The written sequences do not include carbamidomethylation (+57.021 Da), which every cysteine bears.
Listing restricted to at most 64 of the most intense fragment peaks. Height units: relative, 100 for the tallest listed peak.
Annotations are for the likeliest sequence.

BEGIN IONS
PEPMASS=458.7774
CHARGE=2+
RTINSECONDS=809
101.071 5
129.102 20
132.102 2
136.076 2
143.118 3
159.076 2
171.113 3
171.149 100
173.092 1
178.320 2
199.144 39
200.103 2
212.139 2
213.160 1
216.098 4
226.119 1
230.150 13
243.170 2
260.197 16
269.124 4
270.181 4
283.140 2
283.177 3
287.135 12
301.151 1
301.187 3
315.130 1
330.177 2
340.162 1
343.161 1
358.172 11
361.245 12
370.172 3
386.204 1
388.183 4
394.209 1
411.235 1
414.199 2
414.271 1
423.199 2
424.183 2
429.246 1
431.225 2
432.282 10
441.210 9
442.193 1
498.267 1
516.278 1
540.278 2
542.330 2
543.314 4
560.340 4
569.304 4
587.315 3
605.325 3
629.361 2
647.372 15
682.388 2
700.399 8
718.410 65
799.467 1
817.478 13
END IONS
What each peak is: 101.07: imm Q, 132.10: y1, 143.12: internal VA-CO, 159.08: internal AS, 171.11: internal VA, 171.15: a2, 173.09: internal AT, 199.14: b2, 200.10: internal QA, 212.14: internal TK-H2O, 216.10: internal SQ, 230.15: internal TK, 243.17: y2-NH3, 260.20: y2, 269.12: internal ASQ-H2O, 270.18: b3, 283.14: internal QAT-H2O, 283.18: internal ATK-H2O, 287.14: internal ASQ, 301.15: internal QAT, 301.19: internal ATK, 358.17: internal ASQA, 361.25: y3, 386.20: internal VASQ, 388.18: internal SQAT, 414.27: y4-H2O, 429.25: internal QATK, 432.28: y4, 542.33: y5-H2O, 543.31: y5-NH3, 560.34: y5, 629.36: y6-H2O, 647.37: y6, 700.40: y7-H2O, 718.41: y7, 799.47: y8-H2O, 817.48: y8
Best hit: VVASQATKL
Confidence: firm
Close rivals: none
Calculated mass: 915.5389 Da
Share of listed intensity explained: 84%
Bond coverage: 8 of 8
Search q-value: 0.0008
Organism: Homo sapiens
Precursor neutral mass: 915.540 Da
Order not shown by the fragments: none

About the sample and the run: Material from Homo sapiens was analysed. The sample: method: Orbitrap Fusion Lumos, chymotrypsin digest, EThcD. The sample was digested using chymotrypsin. Fragmentation was carried out by HCD.